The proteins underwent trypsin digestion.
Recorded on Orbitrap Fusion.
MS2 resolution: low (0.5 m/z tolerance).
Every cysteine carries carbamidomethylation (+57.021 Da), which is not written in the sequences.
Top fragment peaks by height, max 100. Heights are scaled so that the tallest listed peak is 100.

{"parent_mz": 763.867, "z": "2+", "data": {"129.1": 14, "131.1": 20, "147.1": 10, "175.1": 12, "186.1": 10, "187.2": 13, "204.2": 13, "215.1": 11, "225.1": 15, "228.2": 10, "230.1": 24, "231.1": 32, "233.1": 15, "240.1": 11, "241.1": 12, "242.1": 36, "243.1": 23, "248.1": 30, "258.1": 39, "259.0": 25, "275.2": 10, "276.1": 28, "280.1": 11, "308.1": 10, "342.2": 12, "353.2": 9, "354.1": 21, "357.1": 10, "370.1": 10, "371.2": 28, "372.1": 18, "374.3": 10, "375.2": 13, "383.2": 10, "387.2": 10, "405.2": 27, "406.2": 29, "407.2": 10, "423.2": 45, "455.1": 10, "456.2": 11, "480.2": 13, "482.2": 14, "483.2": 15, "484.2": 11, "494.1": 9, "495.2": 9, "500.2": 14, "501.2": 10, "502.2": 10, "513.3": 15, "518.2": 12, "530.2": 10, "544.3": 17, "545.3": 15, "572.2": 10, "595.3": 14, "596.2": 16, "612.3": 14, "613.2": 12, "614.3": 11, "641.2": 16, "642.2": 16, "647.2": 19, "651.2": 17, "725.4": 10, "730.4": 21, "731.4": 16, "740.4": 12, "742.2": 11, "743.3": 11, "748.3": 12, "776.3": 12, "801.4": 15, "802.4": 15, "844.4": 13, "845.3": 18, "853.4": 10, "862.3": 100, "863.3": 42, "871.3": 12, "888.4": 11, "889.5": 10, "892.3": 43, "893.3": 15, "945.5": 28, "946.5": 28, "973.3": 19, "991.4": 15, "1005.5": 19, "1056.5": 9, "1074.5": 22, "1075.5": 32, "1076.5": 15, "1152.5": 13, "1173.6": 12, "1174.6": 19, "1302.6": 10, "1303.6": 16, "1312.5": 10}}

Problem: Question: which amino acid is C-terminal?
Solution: Residue: lysine (K).

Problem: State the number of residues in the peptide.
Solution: 13 residues long.

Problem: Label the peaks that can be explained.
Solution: 147.1 = y1 +K, 204.2 = y2 +G, 480.2 = y4 +FE, 651.2 = y6 +GN, 862.3 = y8 +PN, 991.4 = y9 +E, 276.1 = b2 +QF, 423.2 = b3 +F, 129.1 = y1-18, 186.1 = y2-18, 258.1 = b2-18, 405.2 = b3-18, 406.2 = b3-17, 518.2 = b4-18, 647.2 = b5-18, 248.1 = a2, 407.2 = b3-17+i, 863.3 = y8+i

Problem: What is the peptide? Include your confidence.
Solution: QFFIEPNGNFEGK
Confidence in the match: 99%